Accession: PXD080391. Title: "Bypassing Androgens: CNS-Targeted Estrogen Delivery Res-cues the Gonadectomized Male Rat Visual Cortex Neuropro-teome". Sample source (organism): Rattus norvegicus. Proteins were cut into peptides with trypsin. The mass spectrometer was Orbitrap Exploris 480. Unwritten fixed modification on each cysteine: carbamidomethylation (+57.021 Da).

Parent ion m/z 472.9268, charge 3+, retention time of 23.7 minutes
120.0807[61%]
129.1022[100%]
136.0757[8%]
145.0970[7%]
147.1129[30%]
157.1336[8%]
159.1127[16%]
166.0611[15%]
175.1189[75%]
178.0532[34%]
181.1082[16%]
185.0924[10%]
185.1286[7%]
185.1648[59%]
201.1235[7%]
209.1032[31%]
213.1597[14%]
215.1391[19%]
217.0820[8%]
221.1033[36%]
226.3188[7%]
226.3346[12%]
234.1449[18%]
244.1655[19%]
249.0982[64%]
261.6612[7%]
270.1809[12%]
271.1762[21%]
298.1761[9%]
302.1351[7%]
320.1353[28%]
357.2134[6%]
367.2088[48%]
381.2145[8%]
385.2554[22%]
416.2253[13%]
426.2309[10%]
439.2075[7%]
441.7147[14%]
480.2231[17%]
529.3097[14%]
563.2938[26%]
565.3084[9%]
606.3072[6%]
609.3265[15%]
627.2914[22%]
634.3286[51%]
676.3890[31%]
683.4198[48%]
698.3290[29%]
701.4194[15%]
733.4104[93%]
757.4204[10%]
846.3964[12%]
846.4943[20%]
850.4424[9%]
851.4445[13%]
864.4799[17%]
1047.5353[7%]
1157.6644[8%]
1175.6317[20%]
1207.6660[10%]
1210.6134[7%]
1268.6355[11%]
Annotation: y1 +K = 147.1129, y2 +S = 234.1449, y3 +F = 381.2145, y5 +DL = 609.3265, y7 2+ +NK = 426.2309, y10 +KLD = 1207.6660, b2 +AH = 209.1032, b5 +KLD = 565.3084, y1-H2O = 129.1022, a2 = 181.1082, immonium F = 120.0807
Proposed peptide: AHKLDNKDLFSK isolated at M+1, 0.80
Measured neutral mass: 1415.759 Da (M+1 peak)
Likely interfering peptide: VIGPGHPIR, 2+, precursor 473.29. Ions: y1 = 175.1189, b2 = 213.1597, b3 = 270.1809, y3 = 385.2554, y6 = 676.3890, y7 = 733.4104, y8 = 846.4943